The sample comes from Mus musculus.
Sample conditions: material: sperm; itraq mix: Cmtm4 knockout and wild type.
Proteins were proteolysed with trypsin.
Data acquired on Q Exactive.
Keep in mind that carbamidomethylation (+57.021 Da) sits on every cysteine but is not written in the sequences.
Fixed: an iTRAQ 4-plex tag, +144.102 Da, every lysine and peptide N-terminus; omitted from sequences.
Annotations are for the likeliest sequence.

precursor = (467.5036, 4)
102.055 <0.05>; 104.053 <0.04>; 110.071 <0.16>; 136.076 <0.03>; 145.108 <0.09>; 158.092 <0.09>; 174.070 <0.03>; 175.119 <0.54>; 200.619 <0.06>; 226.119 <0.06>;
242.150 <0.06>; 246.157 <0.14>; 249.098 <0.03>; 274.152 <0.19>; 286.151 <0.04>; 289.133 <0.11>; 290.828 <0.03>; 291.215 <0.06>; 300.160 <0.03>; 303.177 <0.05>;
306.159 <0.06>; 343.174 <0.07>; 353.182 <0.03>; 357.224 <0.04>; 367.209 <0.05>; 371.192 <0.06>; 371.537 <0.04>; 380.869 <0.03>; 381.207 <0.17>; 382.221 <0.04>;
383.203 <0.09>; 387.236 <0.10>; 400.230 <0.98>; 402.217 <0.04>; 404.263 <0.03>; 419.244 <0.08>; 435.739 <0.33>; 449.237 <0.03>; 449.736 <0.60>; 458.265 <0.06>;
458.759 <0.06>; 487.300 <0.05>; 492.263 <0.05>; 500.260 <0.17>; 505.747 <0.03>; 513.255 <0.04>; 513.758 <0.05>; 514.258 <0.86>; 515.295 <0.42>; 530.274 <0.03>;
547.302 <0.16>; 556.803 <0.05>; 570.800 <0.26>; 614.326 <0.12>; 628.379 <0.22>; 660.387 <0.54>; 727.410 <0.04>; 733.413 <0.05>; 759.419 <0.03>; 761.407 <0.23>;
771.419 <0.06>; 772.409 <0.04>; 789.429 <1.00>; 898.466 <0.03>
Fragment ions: y1+ at 175.119 | y2+ at 303.177 | y3+ at 400.230 | y3++ at 200.619 | y5+ at 614.326 | y6+ at 727.410 | b5+ at 761.407 | b5++ at 381.207 | b6+ at 898.466 | b6++ at 449.736 | b6+++ at 300.160 | b7++ at 514.258 | b7+++ at 343.174 | b8++ at 570.800 | b8+++ at 380.869 | y1-NH3+ at 158.092 | y2-NH3+ at 286.151 | y3-H2O+ at 382.221 | y3-NH3+ at 383.203 | b7-NH3++ at 505.747 | a5+ at 733.413 | int. PQ at 226.119 | int. RFPE at 530.274 | immonium E at 102.055 | immonium H at 110.071 | intact tag at 145.108
ID: SRFPEHELIVDPQR
Estimated confidence: secure, 99%
Modified residues: only the fixed ones | Chemical formula: C80[13C]3H131N24[15N]O24 | Mass error: -0.9 ppm | Bond coverage: 8 of 13 | Source protein: Hypoxia up-regulated protein 1 (Hyou1, Q9JKR6) | Species: Mus musculus | Residues the ladder does not order: S1-E5, V10-D11